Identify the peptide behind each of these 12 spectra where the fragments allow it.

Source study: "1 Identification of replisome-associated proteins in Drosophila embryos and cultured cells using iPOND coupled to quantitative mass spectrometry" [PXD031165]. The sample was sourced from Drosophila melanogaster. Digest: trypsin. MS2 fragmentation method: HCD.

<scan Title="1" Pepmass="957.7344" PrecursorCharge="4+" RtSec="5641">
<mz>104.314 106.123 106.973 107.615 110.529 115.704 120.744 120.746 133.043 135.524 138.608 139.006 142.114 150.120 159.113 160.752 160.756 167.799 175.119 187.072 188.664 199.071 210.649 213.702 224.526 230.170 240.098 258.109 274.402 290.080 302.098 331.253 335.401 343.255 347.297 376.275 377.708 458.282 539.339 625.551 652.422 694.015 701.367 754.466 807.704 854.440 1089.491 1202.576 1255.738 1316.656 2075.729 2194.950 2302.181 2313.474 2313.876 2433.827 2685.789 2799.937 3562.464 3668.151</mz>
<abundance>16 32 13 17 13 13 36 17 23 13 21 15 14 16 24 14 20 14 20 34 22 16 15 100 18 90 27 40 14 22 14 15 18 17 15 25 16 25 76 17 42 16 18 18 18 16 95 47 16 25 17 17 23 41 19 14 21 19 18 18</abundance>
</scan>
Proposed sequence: [TMT6plex]-LDNESGEDLLQEQLLC[Carbamidomethyl]EAGESVSVETTLYK[TMT6plex]
Match probability: 0.90
Elemental formula: C158[13C]8H269N37[15N]2O61S | Error: +0.2 ppm
Annotation:
mz,ion
1089.491,b8
230.170,whole tag
539.339,y2
1202.576,b9
652.422,y3
258.109,int. EAG
240.098,int. EAG-H2O
376.275,y1
458.282,b2
133.043,Imm-C(cam)
701.367,b4
343.255,b1
302.098,int. GED

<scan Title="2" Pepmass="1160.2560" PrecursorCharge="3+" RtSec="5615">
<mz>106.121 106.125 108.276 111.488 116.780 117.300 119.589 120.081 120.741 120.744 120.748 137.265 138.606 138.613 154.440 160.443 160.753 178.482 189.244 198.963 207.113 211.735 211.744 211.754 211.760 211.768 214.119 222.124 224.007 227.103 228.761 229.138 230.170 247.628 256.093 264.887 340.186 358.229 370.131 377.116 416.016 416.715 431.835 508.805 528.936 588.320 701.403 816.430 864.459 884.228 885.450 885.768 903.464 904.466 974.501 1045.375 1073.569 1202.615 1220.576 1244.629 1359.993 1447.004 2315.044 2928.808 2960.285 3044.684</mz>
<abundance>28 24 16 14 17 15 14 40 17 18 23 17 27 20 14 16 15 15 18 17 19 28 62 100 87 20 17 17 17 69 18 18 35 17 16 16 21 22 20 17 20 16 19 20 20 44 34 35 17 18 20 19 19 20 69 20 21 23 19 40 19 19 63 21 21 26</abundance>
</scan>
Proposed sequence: [TMT6plex]-QTEIDSAVESLANSSFINVPEIVNQSGTSGR
Match probability: 0.90
Elemental formula: C144[13C]4H241N40[15N]O55 | Error: +1.0 ppm
Annotation:
mz,ion
974.501,b7
588.320,b3
1244.629,y12
120.081,Imm-F
816.430,b5
230.170,whole tag
701.403,b4
1202.615,b9
358.229,b1
1073.569,b8
340.186,int. PEI
885.450,b6-H2O
904.466,b6 isotope
903.464,b6

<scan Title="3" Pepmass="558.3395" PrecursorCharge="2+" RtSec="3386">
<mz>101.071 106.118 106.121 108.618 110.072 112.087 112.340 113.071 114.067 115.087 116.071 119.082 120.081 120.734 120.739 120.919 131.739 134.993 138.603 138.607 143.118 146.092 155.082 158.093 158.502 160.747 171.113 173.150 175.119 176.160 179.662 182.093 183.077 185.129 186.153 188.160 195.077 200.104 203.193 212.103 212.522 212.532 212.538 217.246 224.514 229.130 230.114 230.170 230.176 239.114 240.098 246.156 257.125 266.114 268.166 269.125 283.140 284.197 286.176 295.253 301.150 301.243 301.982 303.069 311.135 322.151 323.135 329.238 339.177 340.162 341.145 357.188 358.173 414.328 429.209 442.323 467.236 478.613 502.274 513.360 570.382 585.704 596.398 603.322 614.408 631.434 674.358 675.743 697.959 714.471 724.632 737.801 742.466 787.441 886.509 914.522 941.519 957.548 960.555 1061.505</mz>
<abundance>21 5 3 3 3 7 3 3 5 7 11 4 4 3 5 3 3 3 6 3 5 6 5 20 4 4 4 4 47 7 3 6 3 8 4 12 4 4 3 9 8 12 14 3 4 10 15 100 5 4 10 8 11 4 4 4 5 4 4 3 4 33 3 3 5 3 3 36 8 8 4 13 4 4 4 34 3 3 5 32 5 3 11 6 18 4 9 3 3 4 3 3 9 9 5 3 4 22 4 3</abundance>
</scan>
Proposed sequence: [TMT6plex]-VLATQQAR
Match probability: 0.99
Elemental formula: C45[13C]4H87N14[15N]O14 | Error: -1.5 ppm
Annotation:
mz,ion
230.170,whole tag
175.119,y1
329.238,b1
442.323,b2
301.243,a1
513.360,b3
101.071,Imm-Q
158.093,y1-NH3
614.408,b4
357.188,y3-NH3
596.398,b4-H2O
229.130,y2-NH3
674.358,y6
787.441,y7
742.466,b5
340.162,int. TQQ-H2O
246.156,y2
112.087,Imm-R-NH3
603.322,y5
283.140,int. ATQ-H2O
502.274,y4
414.328,a2
358.173,int. TQQ
429.209,int. ATQQ
714.471,a5
301.150,int. ATQ
286.176,int. LAT
268.166,int. LAT-H2O

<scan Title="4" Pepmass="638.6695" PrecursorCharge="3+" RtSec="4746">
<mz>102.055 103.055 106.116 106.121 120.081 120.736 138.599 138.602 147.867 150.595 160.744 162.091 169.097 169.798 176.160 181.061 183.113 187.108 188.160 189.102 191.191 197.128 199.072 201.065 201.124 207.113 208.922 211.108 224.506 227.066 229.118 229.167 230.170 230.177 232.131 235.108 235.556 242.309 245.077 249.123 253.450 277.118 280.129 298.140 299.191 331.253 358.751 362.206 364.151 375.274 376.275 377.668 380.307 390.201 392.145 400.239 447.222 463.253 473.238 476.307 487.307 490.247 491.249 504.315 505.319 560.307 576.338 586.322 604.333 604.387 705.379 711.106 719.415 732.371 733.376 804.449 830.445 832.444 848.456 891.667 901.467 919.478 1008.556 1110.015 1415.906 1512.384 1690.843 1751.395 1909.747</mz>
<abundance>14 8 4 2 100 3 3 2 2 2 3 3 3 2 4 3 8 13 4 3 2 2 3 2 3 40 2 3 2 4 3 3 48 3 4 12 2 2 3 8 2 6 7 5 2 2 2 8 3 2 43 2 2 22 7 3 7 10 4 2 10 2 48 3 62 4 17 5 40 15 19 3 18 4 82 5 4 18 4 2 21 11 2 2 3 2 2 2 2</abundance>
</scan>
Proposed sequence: [TMT6plex]-C[Carbamidomethyl]TLEVSFEDVEK[TMT6plex]
Match probability: 0.99
Elemental formula: C78[13C]8H138N16[15N]2O28S | Error: +0.5 ppm
Annotation:
mz,ion
120.081,Imm-F
733.376,b4
505.319,y2
491.249,b2
230.170,whole tag
376.275,y1
604.333,b3
207.113,int. SF-CO
390.201,b1
901.467,b6-H2O
705.379,a4
832.444,b5
719.415,y4
576.338,a3
604.387,y3
102.055,Imm-E
187.108,int. VS
235.108,int. SF
919.478,b6
487.307,y2-H2O
463.253,a2
362.206,a1
249.123,int. FE-CO
392.145,int. FED
277.118,int. FE
586.322,b3-H2O
804.449,a5
473.238,b2-H2O
848.456,y5
830.445,y5-H2O
227.066,int. ED-H2O
245.077,int. ED
201.124,int. EV-CO
169.097,int. VS-H2O
364.151,int. SFE
229.118,int. EV
211.108,int. EV-H2O

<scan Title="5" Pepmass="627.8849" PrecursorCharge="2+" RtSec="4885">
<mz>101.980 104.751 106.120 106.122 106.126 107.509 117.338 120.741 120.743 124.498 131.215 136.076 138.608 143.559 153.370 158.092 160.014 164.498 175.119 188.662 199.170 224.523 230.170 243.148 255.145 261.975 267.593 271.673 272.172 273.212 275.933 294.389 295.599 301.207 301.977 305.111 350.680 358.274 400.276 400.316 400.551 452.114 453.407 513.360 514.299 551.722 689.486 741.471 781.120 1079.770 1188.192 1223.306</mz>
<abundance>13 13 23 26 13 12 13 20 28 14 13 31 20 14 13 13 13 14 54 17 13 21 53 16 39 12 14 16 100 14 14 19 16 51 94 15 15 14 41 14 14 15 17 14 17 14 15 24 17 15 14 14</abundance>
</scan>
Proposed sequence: [TMT6plex]-AVLIDLEPR
Match probability: 0.50
Alternatives: [TMT6plex]-AVLLDLEPR [0.50]
These differ only by I and L, which have the same mass.
Annotation for the first candidate:
mz,ion
272.172,y2
175.119,y1
230.170,whole tag
301.207,b1
400.276,b2
255.145,y2-NH3
741.471,b5
514.299,y4
273.212,a1
513.360,b3
158.092,y1-NH3

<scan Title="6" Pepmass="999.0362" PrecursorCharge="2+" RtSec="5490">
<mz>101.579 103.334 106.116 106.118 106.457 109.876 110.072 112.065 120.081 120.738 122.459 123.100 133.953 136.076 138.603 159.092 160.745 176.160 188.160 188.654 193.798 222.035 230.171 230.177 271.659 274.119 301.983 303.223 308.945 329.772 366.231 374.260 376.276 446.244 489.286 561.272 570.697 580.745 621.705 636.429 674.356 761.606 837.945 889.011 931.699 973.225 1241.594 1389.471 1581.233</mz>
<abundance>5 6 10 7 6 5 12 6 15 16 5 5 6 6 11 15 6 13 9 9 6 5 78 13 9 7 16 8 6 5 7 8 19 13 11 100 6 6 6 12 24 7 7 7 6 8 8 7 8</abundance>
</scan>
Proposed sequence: [TMT6plex]-TDDIISWDADFLK[TMT6plex]
Match probability: 0.90
Elemental formula: C86[13C]8H143N17[15N]2O28 | Error: +1.0 ppm
Annotation:
mz,ion
561.272,b3
230.171,whole tag
674.356,b4
376.276,y1
120.081,Imm-F
159.092,Imm-W
446.244,b2
636.429,y3
303.223,a1

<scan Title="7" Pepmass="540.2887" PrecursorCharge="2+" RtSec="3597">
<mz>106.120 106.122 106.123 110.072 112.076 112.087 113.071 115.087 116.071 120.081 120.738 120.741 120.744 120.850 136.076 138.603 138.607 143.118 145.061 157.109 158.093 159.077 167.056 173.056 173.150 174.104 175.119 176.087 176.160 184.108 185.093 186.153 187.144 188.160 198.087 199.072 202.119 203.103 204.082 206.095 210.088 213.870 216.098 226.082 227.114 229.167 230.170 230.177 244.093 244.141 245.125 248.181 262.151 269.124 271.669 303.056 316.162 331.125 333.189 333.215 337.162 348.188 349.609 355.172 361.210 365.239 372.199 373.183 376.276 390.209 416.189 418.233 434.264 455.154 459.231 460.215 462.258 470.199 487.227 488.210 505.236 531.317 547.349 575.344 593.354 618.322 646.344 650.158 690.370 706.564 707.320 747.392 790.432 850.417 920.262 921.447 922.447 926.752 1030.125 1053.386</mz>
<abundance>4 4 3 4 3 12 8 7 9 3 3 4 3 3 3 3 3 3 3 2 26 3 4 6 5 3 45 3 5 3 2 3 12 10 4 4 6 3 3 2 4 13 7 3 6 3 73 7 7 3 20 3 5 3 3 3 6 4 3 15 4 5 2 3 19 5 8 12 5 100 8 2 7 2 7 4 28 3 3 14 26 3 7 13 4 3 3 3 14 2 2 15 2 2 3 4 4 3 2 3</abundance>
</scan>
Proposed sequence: [TMT6plex]-MTIDGASR
Match probability: 0.99
Elemental formula: C41[13C]4H79N12[15N]O15S | Error: -1.4 ppm
Annotation:
mz,ion
390.209,y4
230.170,whole tag
175.119,y1
462.258,b2
505.236,y5
158.093,y1-NH3
245.125,y2-NH3
361.210,b1
747.392,b5
333.215,a1
488.210,y5-NH3
690.370,b4
575.344,b3
373.183,y4-NH3
112.087,Imm-R-NH3
372.199,y4-H2O
434.264,a2
244.093,int. DGA
547.349,a3
216.098,int. GAS
316.162,y3-NH3
173.056,int. DG
262.151,y2
198.087,int. GAS-H2O
331.125,int. DGAS
618.322,y6
145.061,int. DG-CO
487.227,y5-H2O
333.189,y3
159.077,int. AS
244.141,y2-H2O
157.109,y1-H2O

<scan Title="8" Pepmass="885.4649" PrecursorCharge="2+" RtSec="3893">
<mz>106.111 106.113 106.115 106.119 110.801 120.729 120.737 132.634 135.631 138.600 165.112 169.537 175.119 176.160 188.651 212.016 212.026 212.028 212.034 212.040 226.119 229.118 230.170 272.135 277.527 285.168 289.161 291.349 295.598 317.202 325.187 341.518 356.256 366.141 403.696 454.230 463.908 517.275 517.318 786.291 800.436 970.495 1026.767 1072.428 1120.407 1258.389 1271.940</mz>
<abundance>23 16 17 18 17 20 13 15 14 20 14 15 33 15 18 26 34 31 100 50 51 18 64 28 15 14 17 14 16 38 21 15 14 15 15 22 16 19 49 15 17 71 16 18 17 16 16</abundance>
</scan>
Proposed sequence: [TMT6plex]-SISAPDPQVEVENR
Match probability: 0.90
Elemental formula: C72[13C]4H125N20[15N]O27 | Error: -0.3 ppm
Annotation:
mz,ion
970.495,y8
230.170,whole tag
517.318,b3
317.202,b1
175.119,y1
272.135,y2-NH3
454.230,int. PQVE
325.187,int. PQV
517.275,y4
800.436,b6
289.161,y2

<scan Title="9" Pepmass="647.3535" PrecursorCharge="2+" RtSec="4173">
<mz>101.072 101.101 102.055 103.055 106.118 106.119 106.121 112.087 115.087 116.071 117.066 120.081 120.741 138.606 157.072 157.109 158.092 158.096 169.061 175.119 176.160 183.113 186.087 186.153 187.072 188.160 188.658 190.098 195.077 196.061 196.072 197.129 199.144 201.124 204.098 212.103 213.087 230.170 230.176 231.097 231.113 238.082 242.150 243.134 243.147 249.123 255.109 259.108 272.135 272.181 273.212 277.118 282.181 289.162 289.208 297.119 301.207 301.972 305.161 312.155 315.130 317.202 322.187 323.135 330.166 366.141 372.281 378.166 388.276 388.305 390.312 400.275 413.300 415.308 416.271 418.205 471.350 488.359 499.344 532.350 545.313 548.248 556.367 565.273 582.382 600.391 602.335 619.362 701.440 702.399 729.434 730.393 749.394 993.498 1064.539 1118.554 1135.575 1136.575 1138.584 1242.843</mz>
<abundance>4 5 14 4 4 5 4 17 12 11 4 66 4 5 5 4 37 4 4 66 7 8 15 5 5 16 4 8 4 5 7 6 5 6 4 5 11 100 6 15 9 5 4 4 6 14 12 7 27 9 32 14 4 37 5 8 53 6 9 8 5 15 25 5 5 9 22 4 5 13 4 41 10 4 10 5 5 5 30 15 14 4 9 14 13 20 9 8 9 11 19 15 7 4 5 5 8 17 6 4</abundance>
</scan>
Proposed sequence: [TMT6plex]-AVVTEFENR
Match probability: 0.99
Elemental formula: C54[13C]4H93N14[15N]O18 | Error: -0.2 ppm
Annotation:
mz,ion
230.170,whole tag
175.119,y1
120.081,Imm-F
301.207,b1
400.275,b2
289.162,y2
158.092,y1-NH3
273.212,a1
499.344,b3
272.135,y2-NH3
372.281,a2
600.391,b4
729.434,b5
112.087,Imm-R-NH3
231.097,int. TE
565.273,y4
277.118,int. EF
102.055,Imm-E
249.123,int. EF-CO
582.382,b4-H2O
213.087,int. TE-H2O
701.440,a5
183.113,int. VT-H2O
312.155,int. VTE-H2O
259.108,int. EF-H2O
201.124,int. VT
418.205,y3
330.166,int. VTE
199.144,int. VV
471.350,a3
548.248,y4-NH3
993.498,y8
378.166,int. TEF
157.109,y1-H2O

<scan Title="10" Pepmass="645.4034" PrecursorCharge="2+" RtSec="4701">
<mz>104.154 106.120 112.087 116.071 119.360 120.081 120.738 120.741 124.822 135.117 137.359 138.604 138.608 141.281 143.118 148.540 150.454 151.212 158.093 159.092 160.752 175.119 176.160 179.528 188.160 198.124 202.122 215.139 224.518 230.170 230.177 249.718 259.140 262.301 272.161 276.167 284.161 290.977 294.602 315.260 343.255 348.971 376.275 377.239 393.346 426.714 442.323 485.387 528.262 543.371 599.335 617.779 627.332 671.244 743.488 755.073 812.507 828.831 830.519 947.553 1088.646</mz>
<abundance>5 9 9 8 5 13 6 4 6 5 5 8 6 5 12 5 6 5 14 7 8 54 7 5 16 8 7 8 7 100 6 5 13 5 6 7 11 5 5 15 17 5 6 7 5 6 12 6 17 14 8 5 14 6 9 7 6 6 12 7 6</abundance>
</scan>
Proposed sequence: [TMT6plex]-LVTTVSALTR
Match probability: 0.99
Elemental formula: C54[13C]4H105N14[15N]O17 | Error: +0.4 ppm
Annotation:
mz,ion
230.170,whole tag
175.119,y1
343.255,b1
315.260,a1
543.371,b3
158.093,y1-NH3
259.140,y2-NH3
830.519,b6
442.323,b2
112.087,Imm-R-NH3
743.488,b5
947.553,y9
276.167,y2
812.507,b6-H2O
272.161,int. SAL

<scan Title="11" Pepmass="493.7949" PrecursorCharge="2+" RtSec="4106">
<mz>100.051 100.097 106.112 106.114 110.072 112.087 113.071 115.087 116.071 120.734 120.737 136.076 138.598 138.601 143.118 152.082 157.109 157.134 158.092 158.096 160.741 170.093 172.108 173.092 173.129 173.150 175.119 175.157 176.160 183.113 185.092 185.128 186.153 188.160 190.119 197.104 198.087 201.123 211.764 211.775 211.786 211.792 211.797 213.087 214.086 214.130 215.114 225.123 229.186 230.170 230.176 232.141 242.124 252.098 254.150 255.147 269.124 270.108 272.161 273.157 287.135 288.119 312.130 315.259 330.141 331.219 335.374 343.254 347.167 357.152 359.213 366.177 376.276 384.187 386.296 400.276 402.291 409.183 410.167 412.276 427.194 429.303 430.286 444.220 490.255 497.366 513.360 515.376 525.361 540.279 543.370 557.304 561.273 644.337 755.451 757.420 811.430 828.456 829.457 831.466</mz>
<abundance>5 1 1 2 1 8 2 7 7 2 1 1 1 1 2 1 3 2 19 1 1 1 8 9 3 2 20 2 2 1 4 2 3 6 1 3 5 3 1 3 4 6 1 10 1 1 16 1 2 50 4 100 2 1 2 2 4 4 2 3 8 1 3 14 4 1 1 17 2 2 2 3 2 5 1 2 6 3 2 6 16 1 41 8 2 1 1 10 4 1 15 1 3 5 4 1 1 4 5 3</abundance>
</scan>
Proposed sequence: [TMT6plex]-LSLPDGR
Match probability: 0.99
Elemental formula: C40[13C]4H76N11[15N]O13 | Error: -0.7 ppm
Annotation:
mz,ion
232.141,y2
230.170,whole tag
430.286,b2
175.119,y1
158.092,y1-NH3
343.254,b1
427.194,y4-NH3
215.114,y2-NH3
543.370,b3
315.259,a1
213.087,int. PD
515.376,a3
112.087,Imm-R-NH3
444.220,y4
412.276,b2-H2O
402.291,a2
644.337,y6
270.108,int. PDG
185.092,int. PD-CO
330.141,y3-NH3
755.451,b5
525.361,b3-H2O
201.123,int. SL
173.129,int. SL-CO
157.109,y1-H2O
347.167,y3
540.279,y5-NH3
214.130,y2-H2O
557.304,y5
183.113,int. SL-H2O

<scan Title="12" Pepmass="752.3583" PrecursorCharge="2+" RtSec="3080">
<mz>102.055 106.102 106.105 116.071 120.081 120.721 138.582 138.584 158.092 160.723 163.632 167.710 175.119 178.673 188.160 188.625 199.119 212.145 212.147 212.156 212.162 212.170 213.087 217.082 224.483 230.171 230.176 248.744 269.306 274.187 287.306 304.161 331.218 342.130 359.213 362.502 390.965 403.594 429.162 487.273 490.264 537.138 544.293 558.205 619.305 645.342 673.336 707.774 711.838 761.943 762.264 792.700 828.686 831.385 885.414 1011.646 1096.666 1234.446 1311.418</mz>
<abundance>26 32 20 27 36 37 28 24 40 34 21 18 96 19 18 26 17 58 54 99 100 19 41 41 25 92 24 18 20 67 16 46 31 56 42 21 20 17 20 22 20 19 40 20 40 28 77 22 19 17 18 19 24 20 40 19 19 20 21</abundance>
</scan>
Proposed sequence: [TMT6plex]-EQGEPDESEVR
Match probability: 0.99
Elemental formula: C58[13C]4H99N16[15N]O26 | Error: -2.1 ppm
Annotation:
mz,ion
175.119,y1
230.171,whole tag
673.336,b4
274.187,y2
342.130,int. EPD
359.213,b1
158.092,y1-NH3
619.305,y5
885.414,b6
544.293,b3
331.218,a1
645.342,a4
102.055,Imm-E
487.273,b2
831.385,y7
490.264,y4
558.205,int. PDESE
429.162,int. PDES